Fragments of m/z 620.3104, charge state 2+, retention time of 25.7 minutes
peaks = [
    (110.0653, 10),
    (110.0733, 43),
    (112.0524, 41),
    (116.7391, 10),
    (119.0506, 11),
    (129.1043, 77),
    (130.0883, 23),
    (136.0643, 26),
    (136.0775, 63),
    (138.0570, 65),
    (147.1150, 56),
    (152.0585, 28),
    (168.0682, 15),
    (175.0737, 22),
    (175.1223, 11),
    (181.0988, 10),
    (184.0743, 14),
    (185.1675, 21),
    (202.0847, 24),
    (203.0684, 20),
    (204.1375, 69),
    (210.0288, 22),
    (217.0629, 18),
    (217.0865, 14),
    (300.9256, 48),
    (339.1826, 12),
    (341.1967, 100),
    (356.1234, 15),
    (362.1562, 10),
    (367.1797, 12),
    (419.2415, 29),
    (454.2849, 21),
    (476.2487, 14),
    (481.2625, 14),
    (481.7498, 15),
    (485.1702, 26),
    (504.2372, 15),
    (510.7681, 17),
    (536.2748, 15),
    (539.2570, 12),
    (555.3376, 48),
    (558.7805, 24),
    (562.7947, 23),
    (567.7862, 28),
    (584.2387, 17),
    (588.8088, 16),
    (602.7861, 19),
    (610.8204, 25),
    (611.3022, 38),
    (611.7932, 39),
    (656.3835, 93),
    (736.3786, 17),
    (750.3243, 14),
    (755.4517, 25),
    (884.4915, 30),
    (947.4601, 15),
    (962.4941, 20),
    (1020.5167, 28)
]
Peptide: DSH[Oxidation]EVTTIHGK (strong)
Formula: C51H82N16O20; Calculated mass: 1238.5891 Da; Share of listed intensity explained: 52%; Organism: Carnobacterium divergens; Observed mass: 1238.606 Da; Order not shown by the fragments: none
What each peak is:
110.0733 Imm-H
129.1043 y1-18
130.0883 y1-17
147.1150 y1
175.0737 a2
203.0684 b2
204.1375 y2
341.1967 y3
356.1234 b3
454.2849 y4
485.1702 b4
510.7681 y9-17^2
555.3376 y5
562.7947 y10^2
584.2387 b5
611.3022 prec-18^2
611.7932 prec-17^2
656.3835 y6
755.4517 y7
884.4915 y8
1020.5167 y9-17

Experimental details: Experimental condition: material: bacterial cells; medium: meat simulation medium; time: exponential growth phase. Proteolysis was carried out with trypsin. Acquisition: HCD on Q Exactive HF-X.